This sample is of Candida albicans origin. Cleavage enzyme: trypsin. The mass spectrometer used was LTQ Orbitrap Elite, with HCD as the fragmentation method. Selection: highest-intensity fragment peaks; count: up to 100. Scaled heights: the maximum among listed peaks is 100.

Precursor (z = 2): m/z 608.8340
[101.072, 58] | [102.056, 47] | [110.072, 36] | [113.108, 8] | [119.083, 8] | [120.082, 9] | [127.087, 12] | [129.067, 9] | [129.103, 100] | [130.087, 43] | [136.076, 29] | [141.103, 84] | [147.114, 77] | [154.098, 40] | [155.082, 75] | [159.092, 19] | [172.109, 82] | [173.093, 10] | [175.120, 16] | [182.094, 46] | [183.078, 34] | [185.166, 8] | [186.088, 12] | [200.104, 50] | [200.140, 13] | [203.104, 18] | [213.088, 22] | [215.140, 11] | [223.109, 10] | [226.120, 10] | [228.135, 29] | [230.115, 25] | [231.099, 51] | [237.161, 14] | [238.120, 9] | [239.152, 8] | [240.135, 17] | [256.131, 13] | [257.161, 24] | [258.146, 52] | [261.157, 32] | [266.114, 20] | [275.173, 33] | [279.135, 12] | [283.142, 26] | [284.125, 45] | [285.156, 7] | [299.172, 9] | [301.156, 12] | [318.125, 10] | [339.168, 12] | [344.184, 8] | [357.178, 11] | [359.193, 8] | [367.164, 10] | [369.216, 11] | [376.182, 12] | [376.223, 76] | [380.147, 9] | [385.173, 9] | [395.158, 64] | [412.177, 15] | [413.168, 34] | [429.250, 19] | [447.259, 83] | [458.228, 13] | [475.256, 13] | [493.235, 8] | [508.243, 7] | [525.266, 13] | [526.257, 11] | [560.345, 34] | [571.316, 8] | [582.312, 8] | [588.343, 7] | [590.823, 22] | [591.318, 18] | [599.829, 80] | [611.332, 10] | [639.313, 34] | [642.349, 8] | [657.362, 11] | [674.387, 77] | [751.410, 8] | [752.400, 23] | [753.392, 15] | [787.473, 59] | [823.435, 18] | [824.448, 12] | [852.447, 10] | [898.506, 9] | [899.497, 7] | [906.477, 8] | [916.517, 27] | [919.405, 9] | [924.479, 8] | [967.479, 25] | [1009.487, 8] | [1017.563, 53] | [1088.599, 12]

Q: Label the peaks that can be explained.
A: 147.114 y1 +K, 275.173 y2 +Q, 376.223 y3 +T, 447.259 y4 +A, 560.345 y5 +I, 674.387 y6 +N, 787.473 y7 +L, 916.517 y8 +E, 1017.563 y9 +T, 1088.599 y10 +A, 200.104 b2 +QA, 301.156 b3 +T, 129.103 y1-H2O, 130.087 y1-NH3, 257.161 y2-H2O, 258.146 y2-NH3, 359.193 y3-NH3, 429.250 y4-H2O, 657.362 y6-NH3, 898.506 y8-H2O, 899.497 y8-NH3, 182.094 b2-H2O, 183.078 b2-NH3, 283.142 b3-H2O, 284.125 b3-NH3, 413.168 b4-NH3, 525.266 b5-H2O, 526.257 b5-NH3, 639.313 b6-H2O, 752.400 b7-H2O, 823.435 b8-H2O, 924.479 b9-H2O, 101.072 a1, 172.109 a2, 599.829 p-H2O 2+, 155.082 int AT-H2O, 173.093 int AT, 200.140 int LN-CO, 203.104 int TE-CO, 213.088 int TE-H2O, 228.135 int LN, 230.115 int TQ, 231.099 int TE, 299.172 int NIA, 339.168 int ELN-H2O, 344.184 int TEL, 357.178 int ELN, 458.228 int TELN, 102.056 immonium E

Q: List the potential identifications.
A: QATELNIATQK - very strong, 99%

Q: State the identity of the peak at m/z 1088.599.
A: Peak at m/z 1088.599, assigned y10: the last 10 residues (ATELNIATQK), charge 1+.

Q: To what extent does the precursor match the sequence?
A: m/z calculated: 608.8302. Resulting error: +6.2 ppm.